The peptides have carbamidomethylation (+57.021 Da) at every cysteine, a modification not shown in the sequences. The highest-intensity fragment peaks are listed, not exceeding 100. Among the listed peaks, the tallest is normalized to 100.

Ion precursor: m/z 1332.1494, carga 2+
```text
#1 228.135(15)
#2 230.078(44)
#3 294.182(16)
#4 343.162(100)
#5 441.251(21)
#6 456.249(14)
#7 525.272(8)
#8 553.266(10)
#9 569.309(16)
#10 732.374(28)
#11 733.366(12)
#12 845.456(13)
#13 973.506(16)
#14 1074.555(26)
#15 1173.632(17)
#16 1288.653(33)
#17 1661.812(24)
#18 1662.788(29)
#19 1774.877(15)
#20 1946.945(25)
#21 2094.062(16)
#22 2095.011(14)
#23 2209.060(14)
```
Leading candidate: NDIINFGDICNVDVTQLYQFFK
Confidence: almost certain, 99%
Competing matches: none close
PTMs: only the fixed ones
Error: +3.9 ppm
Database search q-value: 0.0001
Ions assigned:
  228.14 int(IN)
  230.08 b2
  294.18 y2
  343.16 b3
  441.25 y3
  456.25 b4
  553.27 b5-NH3
  569.31 y4
  732.37 y5
  845.46 y6
  973.51 y7
  1074.56 y8
  1173.63 y9
  1288.65 y10
  1661.81 y13
  1774.88 y14
  1946.95 y16
  2095.01 b18

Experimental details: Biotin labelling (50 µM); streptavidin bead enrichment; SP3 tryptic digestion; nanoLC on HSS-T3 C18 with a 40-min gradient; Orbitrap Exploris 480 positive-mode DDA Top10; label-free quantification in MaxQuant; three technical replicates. Digestion: trypsin. Fragmentation was carried out by HCD.